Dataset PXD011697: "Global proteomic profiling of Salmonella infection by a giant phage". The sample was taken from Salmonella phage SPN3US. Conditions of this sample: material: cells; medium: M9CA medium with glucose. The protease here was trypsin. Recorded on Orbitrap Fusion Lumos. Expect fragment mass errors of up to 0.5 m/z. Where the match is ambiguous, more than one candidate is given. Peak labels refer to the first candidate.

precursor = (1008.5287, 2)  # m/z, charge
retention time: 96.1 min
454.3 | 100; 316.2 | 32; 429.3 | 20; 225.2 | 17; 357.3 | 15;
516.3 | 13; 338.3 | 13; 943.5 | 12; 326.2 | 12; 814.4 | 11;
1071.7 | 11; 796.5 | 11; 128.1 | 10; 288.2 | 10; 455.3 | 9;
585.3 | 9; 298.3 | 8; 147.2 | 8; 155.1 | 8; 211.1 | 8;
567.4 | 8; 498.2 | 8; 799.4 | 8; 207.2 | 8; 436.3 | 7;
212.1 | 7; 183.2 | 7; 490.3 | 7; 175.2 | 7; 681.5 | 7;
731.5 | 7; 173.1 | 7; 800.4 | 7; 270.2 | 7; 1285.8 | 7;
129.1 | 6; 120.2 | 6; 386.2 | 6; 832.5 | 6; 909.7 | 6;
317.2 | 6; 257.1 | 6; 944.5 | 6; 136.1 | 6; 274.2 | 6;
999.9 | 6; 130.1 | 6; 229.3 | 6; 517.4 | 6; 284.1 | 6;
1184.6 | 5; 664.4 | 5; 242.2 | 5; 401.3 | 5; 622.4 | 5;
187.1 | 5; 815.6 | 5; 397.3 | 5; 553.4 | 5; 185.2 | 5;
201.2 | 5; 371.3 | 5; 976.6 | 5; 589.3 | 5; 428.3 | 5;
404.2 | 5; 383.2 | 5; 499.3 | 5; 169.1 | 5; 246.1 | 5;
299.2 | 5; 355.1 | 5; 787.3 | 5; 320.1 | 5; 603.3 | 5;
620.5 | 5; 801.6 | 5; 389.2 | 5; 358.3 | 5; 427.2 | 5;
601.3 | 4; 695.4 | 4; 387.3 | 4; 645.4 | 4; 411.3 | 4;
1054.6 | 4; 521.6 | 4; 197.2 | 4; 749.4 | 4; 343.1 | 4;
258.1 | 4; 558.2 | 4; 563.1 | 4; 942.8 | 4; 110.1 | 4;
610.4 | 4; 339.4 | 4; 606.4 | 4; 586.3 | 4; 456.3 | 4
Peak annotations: 120.2 -> Imm-F | 128.1 -> a1 | 147.2 -> y1 | 242.2 -> y2-H2O | 288.2 -> a2 | 298.3 -> b2-H2O | 316.2 -> b2 | 357.3 -> y3 | 358.3 -> y3 isotope | 401.3 -> a3 | 411.3 -> b3-H2O | 429.3 -> b3 | 436.3 -> y4-H2O | 454.3 -> y4 | 455.3 -> y4 isotope | 498.2 -> b4-H2O | 516.3 -> b4 | 517.4 -> b4 isotope | 567.4 -> y5 | 585.3 -> b5-H2O | 603.3 -> b5 | 664.4 -> y6-NH3 | 681.5 -> y6 | 731.5 -> b6 | 796.5 -> y7 | 814.4 -> b7-H2O | 815.6 -> b7-H2O isotope | 832.5 -> b7 | 943.5 -> y8 | 944.5 -> y8 isotope | 1054.6 -> y9-NH3 | 1071.7 -> y9 | 1285.8 -> y11
Best hit: [+42.0106]-LC[+57.0215]LSSQTLQFDNLPPLK - strong
PTMs: acetylation on the N-terminus and carbamidomethylation on C2; Elemental formula: C90H146N22O28S; Theoretical neutral mass: 2015.0398 Da; Mass error: +1.5 ppm; Bond coverage: 14 of 16; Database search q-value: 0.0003; Protein match: Uncharacterized protein (SPN3US_0201, G5DEU4); Organism: Salmonella phage